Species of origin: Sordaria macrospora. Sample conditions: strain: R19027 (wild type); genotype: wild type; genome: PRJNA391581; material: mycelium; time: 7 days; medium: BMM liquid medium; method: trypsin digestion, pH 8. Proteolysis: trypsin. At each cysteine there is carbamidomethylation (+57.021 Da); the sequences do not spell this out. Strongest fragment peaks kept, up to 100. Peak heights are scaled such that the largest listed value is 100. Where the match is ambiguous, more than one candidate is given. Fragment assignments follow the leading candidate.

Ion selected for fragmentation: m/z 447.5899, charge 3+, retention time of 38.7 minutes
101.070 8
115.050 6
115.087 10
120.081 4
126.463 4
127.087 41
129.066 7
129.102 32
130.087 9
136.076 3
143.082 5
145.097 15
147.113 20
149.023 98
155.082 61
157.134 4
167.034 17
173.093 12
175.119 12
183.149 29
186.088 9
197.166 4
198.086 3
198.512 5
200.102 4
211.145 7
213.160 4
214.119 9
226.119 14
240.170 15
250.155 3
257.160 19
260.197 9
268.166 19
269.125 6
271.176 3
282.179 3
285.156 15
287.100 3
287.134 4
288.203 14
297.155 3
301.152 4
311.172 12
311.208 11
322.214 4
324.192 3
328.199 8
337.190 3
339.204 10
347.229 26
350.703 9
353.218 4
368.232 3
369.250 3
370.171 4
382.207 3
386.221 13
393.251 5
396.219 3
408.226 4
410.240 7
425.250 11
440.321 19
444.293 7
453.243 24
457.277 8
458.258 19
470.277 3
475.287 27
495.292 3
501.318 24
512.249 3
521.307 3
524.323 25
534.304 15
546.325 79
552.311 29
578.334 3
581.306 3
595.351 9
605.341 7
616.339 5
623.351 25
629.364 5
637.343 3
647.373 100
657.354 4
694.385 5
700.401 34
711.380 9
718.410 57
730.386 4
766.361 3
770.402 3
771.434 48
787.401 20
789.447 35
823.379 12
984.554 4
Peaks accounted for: y1 +K = 147.113; y2 +L = 260.197; y3 +S = 347.229; y4 +Q = 475.287; y5 +A = 546.325; y6 +T = 647.373; y6²⁺ = 324.192; y7 +A = 718.410; y8 +A = 789.447; b2 +GP = 155.082; b3 +I = 268.166; b4 +A = 339.204; b6 +GG = 453.243; b7 +V = 552.311; b8 +A = 623.351; b9 +A = 694.385; y1-H2O = 129.102; y1-NH3 = 130.087; y4-H2O = 457.277; y4-NH3 = 458.258; y6-H2O = 629.364; y7-H2O = 700.401; y7-H2O²⁺ = 350.703; y8-H2O = 771.434; y8-H2O²⁺ = 386.221; y11-H2O = 984.554; b3-H2O = 250.155; b7-H2O = 534.304; b8-H2O = 605.341; a2 = 127.087; a3 = 240.170; a4 = 311.208; a6 = 425.250; a7 = 524.323; GG internal = 115.050; AA-CO internal = 115.087; AG internal = 129.066; AA internal = 143.082; AT-CO internal = 145.097; AT internal = 173.093; PI-CO internal = 183.149; AGG internal = 186.088; AQ internal = 200.102; PI internal = 211.145; GGV internal = 214.119; AQS-H2O internal = 269.125; PIA internal = 282.179; AGGV internal = 285.156; AQS internal = 287.134; TAQ internal = 301.152; PIAGGV internal = 495.292; imm Q = 101.070
Possible identities:
  GPIAGGVAATAQSLK | 0.99
PTMs: none
Intensity explained: 71%
Bonds covered: 12 of 14
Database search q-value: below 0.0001
Source protein: SMP domain-containing protein (SMACR_03184, A0A8S9A5M4)
Residues: 45-59
Organism: Sordaria macrospora
Precursor neutral mass: 1339.748 Da
Residues whose order the peaks leave open: G1-P2